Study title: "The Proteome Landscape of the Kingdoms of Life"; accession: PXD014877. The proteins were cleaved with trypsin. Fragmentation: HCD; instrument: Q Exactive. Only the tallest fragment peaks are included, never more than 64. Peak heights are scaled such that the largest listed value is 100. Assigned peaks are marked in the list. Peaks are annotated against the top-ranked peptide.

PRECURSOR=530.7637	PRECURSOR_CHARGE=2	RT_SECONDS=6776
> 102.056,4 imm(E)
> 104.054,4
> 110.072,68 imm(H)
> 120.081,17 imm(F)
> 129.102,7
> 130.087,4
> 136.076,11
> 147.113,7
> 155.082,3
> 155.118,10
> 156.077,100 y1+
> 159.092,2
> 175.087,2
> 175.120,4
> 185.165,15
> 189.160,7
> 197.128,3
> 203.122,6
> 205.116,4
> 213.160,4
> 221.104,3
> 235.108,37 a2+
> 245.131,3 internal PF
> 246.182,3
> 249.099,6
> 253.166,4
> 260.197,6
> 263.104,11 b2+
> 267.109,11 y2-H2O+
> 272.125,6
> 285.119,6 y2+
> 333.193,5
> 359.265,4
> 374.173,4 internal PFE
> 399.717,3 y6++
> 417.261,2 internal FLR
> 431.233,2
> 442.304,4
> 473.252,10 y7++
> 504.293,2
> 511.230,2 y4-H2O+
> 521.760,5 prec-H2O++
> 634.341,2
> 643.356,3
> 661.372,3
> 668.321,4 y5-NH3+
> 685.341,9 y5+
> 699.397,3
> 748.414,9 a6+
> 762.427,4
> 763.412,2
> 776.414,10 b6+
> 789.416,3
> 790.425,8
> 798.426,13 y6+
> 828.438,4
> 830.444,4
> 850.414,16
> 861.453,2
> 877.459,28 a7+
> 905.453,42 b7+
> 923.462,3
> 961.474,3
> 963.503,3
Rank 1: DFLRPFEH
Reliability: 98%
Chemical formula: C50H69N13O13 | Precursor mass error: -0.9 ppm | Bond coverage: 5 of 7 | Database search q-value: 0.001 | Neutral mass: 1059.513 Da | Order taken from the database: R4-F6